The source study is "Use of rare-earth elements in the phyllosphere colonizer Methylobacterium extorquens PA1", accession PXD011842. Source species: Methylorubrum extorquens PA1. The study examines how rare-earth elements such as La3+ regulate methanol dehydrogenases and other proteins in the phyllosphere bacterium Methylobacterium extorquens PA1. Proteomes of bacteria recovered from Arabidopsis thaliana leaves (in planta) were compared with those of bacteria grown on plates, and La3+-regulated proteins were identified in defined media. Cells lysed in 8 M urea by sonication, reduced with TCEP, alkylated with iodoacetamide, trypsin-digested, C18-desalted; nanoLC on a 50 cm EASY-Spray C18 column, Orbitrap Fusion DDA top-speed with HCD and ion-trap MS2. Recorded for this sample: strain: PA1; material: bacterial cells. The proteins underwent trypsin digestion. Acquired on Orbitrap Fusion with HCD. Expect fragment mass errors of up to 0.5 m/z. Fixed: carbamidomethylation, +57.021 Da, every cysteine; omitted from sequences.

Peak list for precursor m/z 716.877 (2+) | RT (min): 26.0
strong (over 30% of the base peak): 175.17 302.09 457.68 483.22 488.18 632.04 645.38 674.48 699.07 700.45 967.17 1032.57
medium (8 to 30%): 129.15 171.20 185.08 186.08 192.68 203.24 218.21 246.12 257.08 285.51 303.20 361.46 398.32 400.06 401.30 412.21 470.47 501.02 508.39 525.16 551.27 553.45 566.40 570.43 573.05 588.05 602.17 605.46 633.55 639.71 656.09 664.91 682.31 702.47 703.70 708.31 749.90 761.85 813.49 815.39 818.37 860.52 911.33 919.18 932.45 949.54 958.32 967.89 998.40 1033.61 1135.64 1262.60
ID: AVMVGDSKADVAAAK
ID confidence: 99%
Modified residues: none; Chemical formula: C60H105N17O21S; Backbone bonds with an ion: 7 of 14; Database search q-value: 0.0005; Measured neutral mass: 1431.739 Da; Order not fixed by the main ion series: A1-V2, S7-K8, A9-A13, A14-K15
Interpreted peaks: y7+ (645.38), y11+ (1032.57), b3+ (302.09), y13++ (632.04), y10++ (488.18), y12++ (566.40), y11+ isotope (1033.61), y9+ (860.52), b2+ (171.20), y1-H2O+ (129.15), y13+ (1262.60), y2+ (218.21)